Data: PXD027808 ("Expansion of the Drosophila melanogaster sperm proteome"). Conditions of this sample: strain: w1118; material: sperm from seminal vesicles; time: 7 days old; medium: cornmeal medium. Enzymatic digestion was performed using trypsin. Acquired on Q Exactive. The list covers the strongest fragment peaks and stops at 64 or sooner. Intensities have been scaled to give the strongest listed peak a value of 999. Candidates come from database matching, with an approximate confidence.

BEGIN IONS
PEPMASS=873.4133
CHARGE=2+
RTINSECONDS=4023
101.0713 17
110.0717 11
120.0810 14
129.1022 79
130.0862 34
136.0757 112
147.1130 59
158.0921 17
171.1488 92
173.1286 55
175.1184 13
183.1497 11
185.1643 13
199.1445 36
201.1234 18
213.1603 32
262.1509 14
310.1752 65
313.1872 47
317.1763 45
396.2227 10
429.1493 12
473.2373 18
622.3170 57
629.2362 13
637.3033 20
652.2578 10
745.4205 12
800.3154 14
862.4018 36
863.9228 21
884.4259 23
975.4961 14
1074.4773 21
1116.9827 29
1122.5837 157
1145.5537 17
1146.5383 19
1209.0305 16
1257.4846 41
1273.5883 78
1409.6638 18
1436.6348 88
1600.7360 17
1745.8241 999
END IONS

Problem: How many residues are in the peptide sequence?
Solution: 13 amino acid residues.

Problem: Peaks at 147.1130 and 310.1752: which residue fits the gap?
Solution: Gap of 163.0622 observed, consistent with residue mass 163.0633 for tyrosine (Y).

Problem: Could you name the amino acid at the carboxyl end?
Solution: Lysine [K].

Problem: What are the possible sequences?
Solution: SIWERPDFNQYYK
Assignment confidence: secure, 99%

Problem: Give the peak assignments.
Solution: [(101.0713, "Imm-Q"), (120.0810, "Imm-F"), (129.1022, "y1-H2O"), (130.0862, "y1-NH3"), (136.0757, "Imm-Y"), (147.1130, "y1"), (173.1286, "a2"), (201.1234, "b2"), (310.1752, "y2"), (473.2373, "y3"), (637.3033, "b10++"), (862.4018, "y6"), (884.4259, "b7"), (1074.4773, "y8"), (1145.5537, "b9"), (1273.5883, "b10"), (1436.6348, "b11"), (1745.8241, "parent")]

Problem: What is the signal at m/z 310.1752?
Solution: mz=310.1752; ion=y2; description=the last 2 residues (YK), charge 1+

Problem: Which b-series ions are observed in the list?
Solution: b2, b7, b9, b10 and b11.